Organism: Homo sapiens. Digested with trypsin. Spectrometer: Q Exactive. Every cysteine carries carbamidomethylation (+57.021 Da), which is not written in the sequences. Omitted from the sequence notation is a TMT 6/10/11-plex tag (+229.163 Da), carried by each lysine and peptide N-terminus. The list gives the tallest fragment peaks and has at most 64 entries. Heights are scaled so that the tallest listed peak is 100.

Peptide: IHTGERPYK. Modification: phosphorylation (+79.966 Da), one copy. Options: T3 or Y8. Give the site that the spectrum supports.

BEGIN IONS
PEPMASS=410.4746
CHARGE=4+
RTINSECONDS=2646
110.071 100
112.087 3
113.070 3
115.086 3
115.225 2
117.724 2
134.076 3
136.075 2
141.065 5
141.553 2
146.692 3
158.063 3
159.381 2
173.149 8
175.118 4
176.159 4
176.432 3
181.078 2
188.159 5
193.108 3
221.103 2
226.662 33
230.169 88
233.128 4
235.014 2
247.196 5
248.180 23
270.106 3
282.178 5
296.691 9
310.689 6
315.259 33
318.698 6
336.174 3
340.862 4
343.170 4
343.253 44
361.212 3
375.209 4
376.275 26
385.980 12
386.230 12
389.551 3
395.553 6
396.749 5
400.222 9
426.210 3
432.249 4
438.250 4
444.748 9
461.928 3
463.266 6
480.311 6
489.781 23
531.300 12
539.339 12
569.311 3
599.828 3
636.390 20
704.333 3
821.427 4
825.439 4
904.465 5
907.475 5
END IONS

y_6^2 at 489.781, y_2 at 539.339 and y_3 at 636.390: consistent with T3, not with Y8. The site is T3: IHT(ph)GERPYK.

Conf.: 0.90
Runners-up: LHT(ph)GERPYK	0.10
Ions assigned (first sequence): immonium H 110.071, immonium R-17 112.087, immonium Y 136.075, cleaved tag 230.169, b_3-98^2 282.178, b_4-98^2 310.689, a_1 315.259, y_3^2 318.698, internal GER 343.170, b_1 343.253, b_5-98^2 375.209, y_1 376.275, precursor-98^4 385.980, precursor-98^4 isotope 386.230, y_4^2 396.749, b_2 480.311, y_6^2 489.781, y_7-98^2 531.300, y_2 539.339, y_8-98^2 599.828, y_3 636.390